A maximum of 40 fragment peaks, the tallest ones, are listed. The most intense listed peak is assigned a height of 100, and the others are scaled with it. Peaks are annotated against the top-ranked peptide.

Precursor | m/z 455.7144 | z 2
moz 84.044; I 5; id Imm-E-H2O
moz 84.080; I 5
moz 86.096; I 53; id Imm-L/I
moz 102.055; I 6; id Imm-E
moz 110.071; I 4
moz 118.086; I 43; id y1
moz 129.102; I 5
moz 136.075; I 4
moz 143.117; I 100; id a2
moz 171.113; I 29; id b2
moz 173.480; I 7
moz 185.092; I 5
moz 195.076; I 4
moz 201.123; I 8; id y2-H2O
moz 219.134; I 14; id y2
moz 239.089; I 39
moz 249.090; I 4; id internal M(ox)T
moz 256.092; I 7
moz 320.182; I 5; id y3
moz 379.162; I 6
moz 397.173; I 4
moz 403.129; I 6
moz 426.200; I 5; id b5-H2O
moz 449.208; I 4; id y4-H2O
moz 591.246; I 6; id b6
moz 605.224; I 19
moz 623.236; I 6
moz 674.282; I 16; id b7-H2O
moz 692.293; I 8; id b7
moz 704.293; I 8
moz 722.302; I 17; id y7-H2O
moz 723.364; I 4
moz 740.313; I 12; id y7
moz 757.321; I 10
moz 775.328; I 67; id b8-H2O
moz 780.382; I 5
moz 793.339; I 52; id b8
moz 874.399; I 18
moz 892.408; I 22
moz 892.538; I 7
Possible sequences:
1. GLGSEM(ox)TTV [0.99]
Modifications: oxidation on M6; Calculated monoisotopic mass: 909.4113 Da; Cleavages seen: 4 of 8; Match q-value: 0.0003; Species: Homo sapiens; Order not shown by the fragments: G1-L2, G3-M6

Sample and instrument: organism=Homo sapiens. Sample conditions: run type: fraction series; strain: SK-N-MC expressing HLA-A*02:01; material: cells; health: Ewing sarcoma; treatment: untreated; extract: HLA class I peptides (bb7.2 immunoprecipitation); fraction: 6. No digest: the peptides were measured without adding a protease. Measured on Orbitrap Fusion.